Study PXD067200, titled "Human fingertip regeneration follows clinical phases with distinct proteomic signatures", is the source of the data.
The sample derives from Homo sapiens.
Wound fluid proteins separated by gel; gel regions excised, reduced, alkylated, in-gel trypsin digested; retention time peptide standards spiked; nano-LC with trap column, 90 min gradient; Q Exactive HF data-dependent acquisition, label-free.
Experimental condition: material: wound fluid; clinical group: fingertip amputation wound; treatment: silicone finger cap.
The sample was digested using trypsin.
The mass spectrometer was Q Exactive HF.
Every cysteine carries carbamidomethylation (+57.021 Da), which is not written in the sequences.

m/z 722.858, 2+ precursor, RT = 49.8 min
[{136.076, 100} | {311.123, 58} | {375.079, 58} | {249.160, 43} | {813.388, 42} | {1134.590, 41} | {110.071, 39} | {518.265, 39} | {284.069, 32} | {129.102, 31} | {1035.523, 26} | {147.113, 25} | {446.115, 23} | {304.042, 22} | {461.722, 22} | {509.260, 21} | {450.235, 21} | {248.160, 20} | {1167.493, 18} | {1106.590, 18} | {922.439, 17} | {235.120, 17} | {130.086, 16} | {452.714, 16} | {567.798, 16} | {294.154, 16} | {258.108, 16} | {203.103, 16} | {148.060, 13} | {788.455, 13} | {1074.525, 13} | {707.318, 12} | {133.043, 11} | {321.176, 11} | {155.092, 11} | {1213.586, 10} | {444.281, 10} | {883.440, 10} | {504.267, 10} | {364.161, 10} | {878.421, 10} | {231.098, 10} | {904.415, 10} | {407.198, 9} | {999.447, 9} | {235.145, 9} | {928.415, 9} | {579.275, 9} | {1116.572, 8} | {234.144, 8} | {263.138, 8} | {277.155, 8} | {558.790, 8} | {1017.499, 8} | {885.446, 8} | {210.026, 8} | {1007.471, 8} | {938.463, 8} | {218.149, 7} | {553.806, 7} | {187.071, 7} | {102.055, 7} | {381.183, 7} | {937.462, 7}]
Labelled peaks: a1 at 102.055 | immonium H at 110.071 | immonium Y at 136.076 | y1 at 148.060 | b2 at 187.071 | int. VY-CO at 235.145 | b3 at 258.108 | int. VY at 263.138 | y2 at 311.123 | b8-H2O++ at 452.714 | b8++ at 461.722 | b9-H2O++ at 509.260 | b9++ at 518.265 | b10-H2O++ at 558.790 | b10++ at 567.798 | b8 at 922.439 | y7 at 937.462 | y7 iso1 at 938.463 | b9 at 1035.523 | y8 at 1074.525 | a10 at 1106.590 | b10-H2O at 1116.572 | b10 at 1134.590
Suggested sequence: EGAIHREELVYE
Probability: 0.99
Runners-up: none found
Modifications: none | Calculated monoisotopic mass: 1443.6994 Da | Cleavages seen: 8 of 11 | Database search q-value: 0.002 | Measured neutral mass: 1443.701 Da